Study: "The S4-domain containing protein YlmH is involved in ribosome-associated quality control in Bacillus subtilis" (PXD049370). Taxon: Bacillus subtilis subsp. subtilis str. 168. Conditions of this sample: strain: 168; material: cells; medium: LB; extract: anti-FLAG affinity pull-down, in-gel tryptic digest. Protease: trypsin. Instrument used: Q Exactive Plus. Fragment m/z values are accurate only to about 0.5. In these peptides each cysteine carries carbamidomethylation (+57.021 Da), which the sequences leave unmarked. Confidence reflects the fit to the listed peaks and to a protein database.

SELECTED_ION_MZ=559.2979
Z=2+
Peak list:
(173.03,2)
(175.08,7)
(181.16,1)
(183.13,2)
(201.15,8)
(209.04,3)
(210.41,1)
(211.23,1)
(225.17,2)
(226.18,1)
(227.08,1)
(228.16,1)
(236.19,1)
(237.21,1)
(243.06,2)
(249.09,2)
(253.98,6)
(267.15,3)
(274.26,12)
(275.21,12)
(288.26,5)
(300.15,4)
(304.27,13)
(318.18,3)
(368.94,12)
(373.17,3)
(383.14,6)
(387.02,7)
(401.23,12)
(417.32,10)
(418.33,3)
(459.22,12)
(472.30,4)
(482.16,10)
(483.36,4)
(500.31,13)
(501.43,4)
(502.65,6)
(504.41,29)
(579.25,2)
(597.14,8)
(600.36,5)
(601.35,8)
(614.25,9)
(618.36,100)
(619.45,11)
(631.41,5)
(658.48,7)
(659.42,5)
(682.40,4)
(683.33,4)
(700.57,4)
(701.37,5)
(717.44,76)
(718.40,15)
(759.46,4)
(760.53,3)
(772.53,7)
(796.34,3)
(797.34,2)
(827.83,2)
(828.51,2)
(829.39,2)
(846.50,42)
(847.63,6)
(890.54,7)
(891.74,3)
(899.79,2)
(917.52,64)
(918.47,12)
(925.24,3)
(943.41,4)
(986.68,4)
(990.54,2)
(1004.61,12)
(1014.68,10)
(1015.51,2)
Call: LSAEVNSIER, probability 99%
Mods: none
Calculated monoisotopic mass: 1116.5775 Da
Mass error: +3.3 ppm
Cleavages seen: 9 of 9
Protein match: Teichoic acid poly(glycerol phosphate) polymerase (tagF, P13485)
Position in protein: 130-139
Organism: Bacillus subtilis
Precursor neutral mass: 1116.581 Da
Order taken from the database: none
Fragment ions:
y(1) 175.08
b(2)-H2O 183.13
b(2) 201.15
y(2) 304.27
a(4) 373.17
b(4) 401.23
y(3) 417.32
y(3) iso1 418.33
y(8)²⁺ 459.22
a(5) 472.30
b(5) 500.31
b(5) iso1 501.43
y(4) 504.41
y(5)-H2O 600.36
y(5)-NH3 601.35
b(6) 614.25
y(5) 618.36
y(5) iso1 619.45
b(7)-H2O 683.33
b(7) 701.37
y(6) 717.44
y(6) iso1 718.40
y(7)-H2O 828.51
y(7)-NH3 829.39
y(7) 846.50
y(7) iso1 847.63
y(8) 917.52
y(8) iso1 918.47
y(9) 1004.61